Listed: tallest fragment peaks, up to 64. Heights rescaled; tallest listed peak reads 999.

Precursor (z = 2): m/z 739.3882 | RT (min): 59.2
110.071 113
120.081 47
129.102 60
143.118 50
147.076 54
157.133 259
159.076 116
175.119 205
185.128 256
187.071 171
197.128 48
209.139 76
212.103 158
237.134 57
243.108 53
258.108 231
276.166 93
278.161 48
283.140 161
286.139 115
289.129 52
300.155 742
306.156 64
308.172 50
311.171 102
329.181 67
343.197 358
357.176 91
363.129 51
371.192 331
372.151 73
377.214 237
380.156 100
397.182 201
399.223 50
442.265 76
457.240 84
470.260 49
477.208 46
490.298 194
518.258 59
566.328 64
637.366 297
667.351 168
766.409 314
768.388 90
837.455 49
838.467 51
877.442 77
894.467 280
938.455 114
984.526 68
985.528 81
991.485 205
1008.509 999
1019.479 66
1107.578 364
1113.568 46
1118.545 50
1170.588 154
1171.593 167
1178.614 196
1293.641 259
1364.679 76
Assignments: 175.119 is y1 +R, 276.166 is y2 +T, 377.214 is y3 +T, 490.298 is y4 +L, 637.366 is y5 +F, 766.409 is y6 +E, 894.467 is y7 +Q, 1008.509 is y8 +N, 1107.578 is y9 +V, 1178.614 is y10 +A, 1293.641 is y11 +D, 1364.679 is y12 +A, 185.128 is b2 +LA, 300.155 is b3 +D, 371.192 is b4 +A, 470.260 is b5 +V, 877.442 is y7-NH3, 991.485 is y8-NH3, 157.133 is a2, 343.197 is a4, 442.265 is a5, 159.076 is int. AD-CO, 187.071 is int. AD, 243.108 is int. NQ, 258.108 is int. QE, 286.139 is int. DAV, 357.176 is int. ADAV, 372.151 is int. NQE, 518.258 is int. QEFL, 120.081 is immonium F
Likeliest peptide: LADAVNQEFLTTR (0.99)
Mass error: +3.1 ppm
Share of listed intensity explained: 70%
Bond coverage: 12 of 12
Precursor neutral mass: 1476.762 Da

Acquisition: Sampled organism(s): Homo sapiens. Conditions of this sample: clinical group: histologically normal; time: adult; material: gallbladder; extract: basic reversed-phase peptide fractionation; method: basic reversed-phase fractionation, LTQ Orbitrap Elite; fraction: 12. How were the ions fragmented? By HCD.